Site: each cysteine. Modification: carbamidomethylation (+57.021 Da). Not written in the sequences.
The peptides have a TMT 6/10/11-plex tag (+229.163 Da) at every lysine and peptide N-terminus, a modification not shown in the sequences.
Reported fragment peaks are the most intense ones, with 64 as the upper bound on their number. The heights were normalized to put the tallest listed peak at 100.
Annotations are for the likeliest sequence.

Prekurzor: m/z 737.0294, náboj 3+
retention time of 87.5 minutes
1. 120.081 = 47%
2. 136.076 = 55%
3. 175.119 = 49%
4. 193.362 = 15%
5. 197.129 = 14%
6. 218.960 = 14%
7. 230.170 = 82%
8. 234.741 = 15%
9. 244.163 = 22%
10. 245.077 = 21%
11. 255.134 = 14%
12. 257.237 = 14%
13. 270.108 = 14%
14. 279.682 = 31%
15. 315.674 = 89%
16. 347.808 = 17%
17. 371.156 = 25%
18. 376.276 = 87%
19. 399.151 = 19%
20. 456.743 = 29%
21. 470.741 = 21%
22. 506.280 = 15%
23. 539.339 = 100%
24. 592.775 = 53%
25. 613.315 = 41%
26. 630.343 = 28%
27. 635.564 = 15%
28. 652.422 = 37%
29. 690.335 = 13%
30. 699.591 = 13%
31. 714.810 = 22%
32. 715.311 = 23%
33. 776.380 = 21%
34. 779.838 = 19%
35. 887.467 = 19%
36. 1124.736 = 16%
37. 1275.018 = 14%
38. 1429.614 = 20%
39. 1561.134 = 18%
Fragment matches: 120.081 is F immonium; 136.076 is Y immonium; 230.170 is tag ion; 245.077 is internal ED; 315.674 is b3^2+; 376.276 is y1; 470.741 is b5^2+; 539.339 is y2; 592.775 is b7^2+; 613.315 is b3-NH3; 630.343 is b3; 652.422 is y3; 714.810 is b9^2+; 715.311 is b9^2+ isotope; 776.380 is b4-NH3
Peptide: REDYFEDEDEIYK
Confidence: very strong, 99%
Mods: only the fixed ones
Theoretical neutral mass: 2208.0628 Da
Backbone bonds with an ion: 7 of 12
Protein: G-protein coupled receptor-associated sorting protein 2 (Gprasp2, Q8BUY8)
Residues: 315-327
Observed mass: 2208.066 Da
Residues the ladder does not order: R1-D3, Y4-F5, E6-D7, E8-D9

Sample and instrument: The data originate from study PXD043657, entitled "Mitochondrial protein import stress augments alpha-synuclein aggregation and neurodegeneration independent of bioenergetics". The sample originates from Mus musculus. Conditions of this sample: material: spinal cord, Triton X-100 insoluble fraction; extract: 0.5% Triton X-100 insoluble fraction. Cleavage enzyme: trypsin. MS used: Orbitrap Fusion Lumos.